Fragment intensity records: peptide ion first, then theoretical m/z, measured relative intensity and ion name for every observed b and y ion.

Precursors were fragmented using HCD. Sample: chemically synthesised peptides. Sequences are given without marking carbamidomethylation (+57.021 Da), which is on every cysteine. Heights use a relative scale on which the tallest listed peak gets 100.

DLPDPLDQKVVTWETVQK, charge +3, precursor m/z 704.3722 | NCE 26
147.113 3 y1
229.118 20 b2
275.171 3 y2
326.171 4 b3
374.240 2 y3
395.708 1 y6²⁺
441.198 1 b4
446.232 2 y7²⁺
475.287 4 y4
538.251 10 b5
604.330 6 y5
609.348 1 y10²⁺
673.377 8 y11²⁺
730.891 6 y12²⁺
787.433 3 y13²⁺
790.409 8 y6
835.959 95 y14²⁺
869.438 2 b15²⁺
891.457 18 y7
893.473 20 y15²⁺
941.999 100 y16²⁺
990.525 12 y8
1089.594 4 y9
1121.584 1 b10
1217.689 1 y10
1220.652 1 b11
1345.747 2 y11
1460.774 1 y12

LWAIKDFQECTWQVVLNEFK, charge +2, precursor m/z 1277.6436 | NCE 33
147.113 8 y1
294.181 24 y2
300.171 64 b2
371.208 100 b3
484.292 10 b4
537.267 37 y4
650.351 35 y5
727.414 18 b6
749.419 43 y6
848.488 15 y7
874.482 15 b7
976.546 10 y8
1162.625 16 y9

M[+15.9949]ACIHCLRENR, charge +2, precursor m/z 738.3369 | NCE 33
175.119 44 y1
289.162 100 y2
379.110 15 b3
418.204 9 y3
492.743 16 y7²⁺
549.285 14 y8²⁺
664.819 31 y10²⁺
1187.512 12 b9
1301.555 14 b10

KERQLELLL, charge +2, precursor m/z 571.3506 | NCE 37
132.102 14 y1
245.186 20 y2
258.145 1 b2
271.656 1 b4²⁺
328.198 9 b5²⁺
392.719 44 b6²⁺
414.246 7 b3
449.261 41 b7²⁺
505.803 5 b8²⁺
542.305 6 b4
655.389 15 b5
784.431 100 b6
884.556 3 y7
897.515 65 b7
1010.599 9 b8
1013.599 4 y8

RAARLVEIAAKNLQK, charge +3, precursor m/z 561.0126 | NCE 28
147.113 100 y1
275.171 26 y2
388.255 19 y3
398.743 28 b7²⁺
490.804 36 b9²⁺
526.322 61 b10²⁺
590.370 45 b11²⁺
647.391 77 b12²⁺
703.933 91 b13²⁺
767.962 76 b14²⁺